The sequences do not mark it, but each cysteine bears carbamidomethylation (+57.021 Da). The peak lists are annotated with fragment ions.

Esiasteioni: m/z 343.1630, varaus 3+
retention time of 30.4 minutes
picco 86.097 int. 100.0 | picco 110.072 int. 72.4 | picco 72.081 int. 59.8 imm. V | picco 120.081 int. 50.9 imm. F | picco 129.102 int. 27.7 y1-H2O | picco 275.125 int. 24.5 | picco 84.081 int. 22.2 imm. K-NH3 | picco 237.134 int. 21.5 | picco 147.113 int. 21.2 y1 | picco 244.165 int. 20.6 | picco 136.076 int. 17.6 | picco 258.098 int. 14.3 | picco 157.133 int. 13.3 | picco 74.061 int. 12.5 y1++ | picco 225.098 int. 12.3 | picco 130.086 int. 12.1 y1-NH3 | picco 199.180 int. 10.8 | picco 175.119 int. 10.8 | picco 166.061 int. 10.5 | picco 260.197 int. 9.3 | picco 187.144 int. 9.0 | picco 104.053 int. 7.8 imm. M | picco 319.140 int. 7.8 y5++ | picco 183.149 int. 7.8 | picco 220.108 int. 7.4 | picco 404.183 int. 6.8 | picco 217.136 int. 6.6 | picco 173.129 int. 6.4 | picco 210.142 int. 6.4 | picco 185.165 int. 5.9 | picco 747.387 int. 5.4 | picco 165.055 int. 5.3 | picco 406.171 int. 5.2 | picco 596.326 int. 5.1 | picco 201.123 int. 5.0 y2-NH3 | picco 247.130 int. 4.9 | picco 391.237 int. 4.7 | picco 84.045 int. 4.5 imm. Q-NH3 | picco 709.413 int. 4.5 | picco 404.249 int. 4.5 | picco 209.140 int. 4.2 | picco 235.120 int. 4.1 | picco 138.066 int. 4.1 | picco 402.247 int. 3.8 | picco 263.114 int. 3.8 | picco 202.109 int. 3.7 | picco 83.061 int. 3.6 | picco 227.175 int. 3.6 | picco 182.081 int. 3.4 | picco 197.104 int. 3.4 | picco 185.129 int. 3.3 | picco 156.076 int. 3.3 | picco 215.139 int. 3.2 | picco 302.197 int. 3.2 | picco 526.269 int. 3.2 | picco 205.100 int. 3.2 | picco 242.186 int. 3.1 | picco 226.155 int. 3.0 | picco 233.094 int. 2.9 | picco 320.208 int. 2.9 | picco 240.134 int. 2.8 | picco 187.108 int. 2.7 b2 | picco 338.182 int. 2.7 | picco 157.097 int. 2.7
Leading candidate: SVFGQMCAK (55%)
Measured neutral mass: 1026.467 Da

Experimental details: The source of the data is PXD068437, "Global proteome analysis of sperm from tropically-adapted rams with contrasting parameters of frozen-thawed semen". Species sampled: Ovis aries. Experimental condition: strain: hair sheep. The proteins underwent trypsin digestion. Run on Q Exactive Plus.